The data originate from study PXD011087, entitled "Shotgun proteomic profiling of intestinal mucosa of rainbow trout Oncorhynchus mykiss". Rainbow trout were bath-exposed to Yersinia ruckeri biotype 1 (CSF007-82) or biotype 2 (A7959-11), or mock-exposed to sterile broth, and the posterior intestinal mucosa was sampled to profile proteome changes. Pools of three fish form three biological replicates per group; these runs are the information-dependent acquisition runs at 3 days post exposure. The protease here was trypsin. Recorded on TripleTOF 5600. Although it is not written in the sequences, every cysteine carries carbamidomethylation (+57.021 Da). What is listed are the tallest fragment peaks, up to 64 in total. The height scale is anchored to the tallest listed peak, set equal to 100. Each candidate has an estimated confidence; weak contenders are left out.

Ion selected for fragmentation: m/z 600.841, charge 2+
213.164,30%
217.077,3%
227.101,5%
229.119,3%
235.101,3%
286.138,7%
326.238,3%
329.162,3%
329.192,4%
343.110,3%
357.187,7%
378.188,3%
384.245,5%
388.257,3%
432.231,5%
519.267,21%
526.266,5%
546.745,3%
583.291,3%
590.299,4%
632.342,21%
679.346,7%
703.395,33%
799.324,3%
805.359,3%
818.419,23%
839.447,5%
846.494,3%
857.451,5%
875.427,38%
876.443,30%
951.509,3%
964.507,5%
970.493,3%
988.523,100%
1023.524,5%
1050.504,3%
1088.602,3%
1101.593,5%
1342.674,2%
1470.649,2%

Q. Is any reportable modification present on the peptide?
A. No modifications to list.

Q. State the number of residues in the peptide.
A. Length: 11 residues.

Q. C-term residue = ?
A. R, arginine.

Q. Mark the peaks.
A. 988.523 is y9; 875.427 is y8; 703.395 is y6; 213.164 is b2; 818.419 is y7; 519.267 is y4; 632.342 is y5; 286.138 is internal LGD; 1101.593 is y10; 432.231 is y3; 326.238 is b3; 970.493 is y9-H2O

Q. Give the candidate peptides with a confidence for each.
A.
#1 VLLGDALSWAR: confident

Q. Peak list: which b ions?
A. b2 and b3.

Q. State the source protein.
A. NADPH oxidase 2 (A0A8C7U2Y7), residues 127 to 137 (shared; other genes: 2).